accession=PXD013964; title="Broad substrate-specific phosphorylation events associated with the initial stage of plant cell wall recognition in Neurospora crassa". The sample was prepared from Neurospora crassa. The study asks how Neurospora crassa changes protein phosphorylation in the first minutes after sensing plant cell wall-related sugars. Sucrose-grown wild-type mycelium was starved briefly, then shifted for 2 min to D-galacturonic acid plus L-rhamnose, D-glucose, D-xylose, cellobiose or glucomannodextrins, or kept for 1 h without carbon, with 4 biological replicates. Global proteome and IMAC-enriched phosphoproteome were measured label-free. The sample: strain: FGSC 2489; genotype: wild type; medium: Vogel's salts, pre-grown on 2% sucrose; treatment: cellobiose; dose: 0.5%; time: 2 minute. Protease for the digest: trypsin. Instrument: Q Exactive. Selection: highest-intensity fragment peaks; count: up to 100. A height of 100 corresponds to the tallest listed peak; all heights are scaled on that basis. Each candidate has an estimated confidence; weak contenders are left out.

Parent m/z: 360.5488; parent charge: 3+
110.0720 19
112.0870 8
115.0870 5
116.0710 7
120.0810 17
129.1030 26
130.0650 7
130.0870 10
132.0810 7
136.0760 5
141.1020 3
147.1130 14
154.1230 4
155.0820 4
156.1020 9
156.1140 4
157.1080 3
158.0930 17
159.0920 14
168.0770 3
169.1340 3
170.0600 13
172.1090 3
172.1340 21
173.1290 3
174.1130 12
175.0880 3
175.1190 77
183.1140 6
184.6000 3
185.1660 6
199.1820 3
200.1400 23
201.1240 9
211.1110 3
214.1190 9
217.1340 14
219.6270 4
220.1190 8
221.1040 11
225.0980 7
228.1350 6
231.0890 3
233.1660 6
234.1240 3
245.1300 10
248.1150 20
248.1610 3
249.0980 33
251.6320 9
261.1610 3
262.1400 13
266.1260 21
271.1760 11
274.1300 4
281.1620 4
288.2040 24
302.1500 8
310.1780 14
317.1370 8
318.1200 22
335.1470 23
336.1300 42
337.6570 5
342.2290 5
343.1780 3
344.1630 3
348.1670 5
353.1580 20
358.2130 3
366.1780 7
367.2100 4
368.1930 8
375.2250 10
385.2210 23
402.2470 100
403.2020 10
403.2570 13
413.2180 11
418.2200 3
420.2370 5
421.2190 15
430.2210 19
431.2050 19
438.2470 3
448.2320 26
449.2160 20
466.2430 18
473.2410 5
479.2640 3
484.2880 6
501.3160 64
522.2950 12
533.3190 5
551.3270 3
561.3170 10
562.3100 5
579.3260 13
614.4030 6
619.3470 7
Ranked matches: {"QHSLLVNLR": 0.99}
Modifications: none; Chemical formula: C47H82N16O13; Theoretical neutral mass: 1078.6247 Da; Mass error: -0.1 ppm; Intensity explained: 56%; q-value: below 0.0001; Protein match: Small ribosomal subunit protein bS1m (mrp51, A7UWX2); Species: Neurospora crassa; Precursor neutral mass: 1078.625 Da
Peak identities:
- y3, 402.2470
- y1, 175.1190
- y4, 501.3160
- b3-NH3, 336.1300
- b2-NH3, 249.0980
- b4-H2O, 448.2320
- y2, 288.2040
- y3-NH3, 385.2210
- internal NL-CO, 200.1400
- b3-H2O, 335.1470
- b2, 266.1260
- b4-NH3, 449.2160
- b3, 353.1580
- b2-H2O, 248.1150
- immonium H, 110.0720
- b4, 466.2430
- y1-NH3, 158.0930
- b5, 579.3260
- y2-NH3, 271.1760
- b5-H2O, 561.3170
- internal VN, 214.1190
- internal SL, 201.1240
- immonium R-NH3, 112.0870
- internal HS, 225.0980
- internal NL, 228.1350
- y5, 614.4030
- y4-NH3, 484.2880
- internal SL-H2O, 183.1140
- b5-H2O++, 281.1620
- internal SL-CO, 173.1290
- b3-H2O++, 168.0770
- a4, 438.2470
- y1-H2O, 157.1080